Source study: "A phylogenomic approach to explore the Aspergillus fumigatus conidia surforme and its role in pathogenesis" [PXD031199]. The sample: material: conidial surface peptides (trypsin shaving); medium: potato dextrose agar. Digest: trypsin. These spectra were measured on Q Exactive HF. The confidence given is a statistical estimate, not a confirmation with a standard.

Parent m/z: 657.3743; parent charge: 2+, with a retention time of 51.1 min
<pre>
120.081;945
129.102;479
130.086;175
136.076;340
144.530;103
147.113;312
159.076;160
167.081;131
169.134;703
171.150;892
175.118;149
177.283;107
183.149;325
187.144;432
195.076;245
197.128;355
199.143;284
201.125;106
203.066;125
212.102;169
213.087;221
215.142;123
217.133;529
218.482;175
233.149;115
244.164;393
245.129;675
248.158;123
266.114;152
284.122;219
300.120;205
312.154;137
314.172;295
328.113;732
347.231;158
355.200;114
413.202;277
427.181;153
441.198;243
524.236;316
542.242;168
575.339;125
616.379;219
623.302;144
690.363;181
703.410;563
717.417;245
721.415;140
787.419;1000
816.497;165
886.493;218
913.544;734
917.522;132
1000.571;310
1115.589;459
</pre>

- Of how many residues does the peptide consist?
  Its length is 13 residues.

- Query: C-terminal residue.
  Arginine, written R.

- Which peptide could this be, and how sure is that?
  - VVDSPISGASLIR, firm, 99%

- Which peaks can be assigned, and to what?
  175.12 = y1 | 616.38 = y6 | 703.41 = y7 | 816.50 = y8 | 913.54 = y9 | 1000.57 = y10 | 1115.59 = y11 | 199.14 = b2 | 314.17 = b3 | 171.15 = a2 | 300.12 = int(DSP) | 413.20 = int(DSPI)

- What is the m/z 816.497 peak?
  The peak at m/z 816.497 belongs to y8, i.e. the last 8 residues (ISGASLIR), charge 1+.

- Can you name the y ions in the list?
  y1, y6, y7, y8, y9, y10 and y11.

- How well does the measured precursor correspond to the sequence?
  Calculation gives m/z 657.3748, hence an error of -0.8 ppm.